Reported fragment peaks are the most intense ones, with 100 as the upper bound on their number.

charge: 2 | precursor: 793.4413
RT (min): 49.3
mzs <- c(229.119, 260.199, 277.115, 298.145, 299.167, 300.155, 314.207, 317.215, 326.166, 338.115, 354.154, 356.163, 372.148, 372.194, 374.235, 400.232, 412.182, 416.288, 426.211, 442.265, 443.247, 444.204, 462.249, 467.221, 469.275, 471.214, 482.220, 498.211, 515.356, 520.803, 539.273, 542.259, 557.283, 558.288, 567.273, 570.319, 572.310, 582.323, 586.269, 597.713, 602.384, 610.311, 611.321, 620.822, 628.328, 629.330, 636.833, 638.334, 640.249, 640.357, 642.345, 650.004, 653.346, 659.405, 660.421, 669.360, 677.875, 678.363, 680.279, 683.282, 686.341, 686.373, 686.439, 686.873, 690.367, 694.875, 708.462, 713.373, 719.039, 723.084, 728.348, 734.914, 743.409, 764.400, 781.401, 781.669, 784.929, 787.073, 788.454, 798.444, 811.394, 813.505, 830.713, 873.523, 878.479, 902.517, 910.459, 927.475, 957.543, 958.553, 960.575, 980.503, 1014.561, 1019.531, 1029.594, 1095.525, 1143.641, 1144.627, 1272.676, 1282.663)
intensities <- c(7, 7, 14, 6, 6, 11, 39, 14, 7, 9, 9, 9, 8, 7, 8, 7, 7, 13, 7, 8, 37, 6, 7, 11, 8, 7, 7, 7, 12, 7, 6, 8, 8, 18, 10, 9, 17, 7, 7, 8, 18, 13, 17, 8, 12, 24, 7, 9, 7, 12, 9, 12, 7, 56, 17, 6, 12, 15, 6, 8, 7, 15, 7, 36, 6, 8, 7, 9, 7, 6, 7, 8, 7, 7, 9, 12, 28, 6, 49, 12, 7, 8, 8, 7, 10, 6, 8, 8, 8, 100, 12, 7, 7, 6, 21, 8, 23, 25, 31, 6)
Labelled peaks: internal-VE at 229.119 | internal-GLE at 300.155 | b_3 at 314.207 | y_3 at 317.215 | internal-ENAG at 372.148 | y_4 at 416.288 | y_9-H2O++ at 442.265 | b_4 at 443.247 | y_5 at 515.356 | b_5-H2O at 539.273 | b_5 at 557.283 | y_6 at 602.384 | b_6-H2O at 610.311 | b_6 at 628.328 | y_13++ at 636.833 | y_7 at 659.405 | y_14-NH3++ at 677.875 | y_14++ at 686.373 | b_8-NH3 at 781.401 | prec-NH3++ at 784.929 | y_8 at 788.454 | b_8 at 798.444 | b_9-NH3 at 910.459 | b_9 at 927.475 | y_10 at 958.553 | y_11 at 1029.594 | y_12 at 1143.641 | y_13 at 1272.676
Top hit: TIVENAGLEGSVVVAK
Confidence in the match: 0.99
Modified residues: none
Error: -2.7 ppm
Residues whose order the peaks leave open: T1-I2, G7-L8, V14-K16

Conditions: Sample origin: Flavobacterium sp. F52. Recorded for this sample: material: whole cells; medium: minimal A medium with glucose. The proteins underwent trypsin digestion. Instrument for these spectra: Orbitrap Fusion.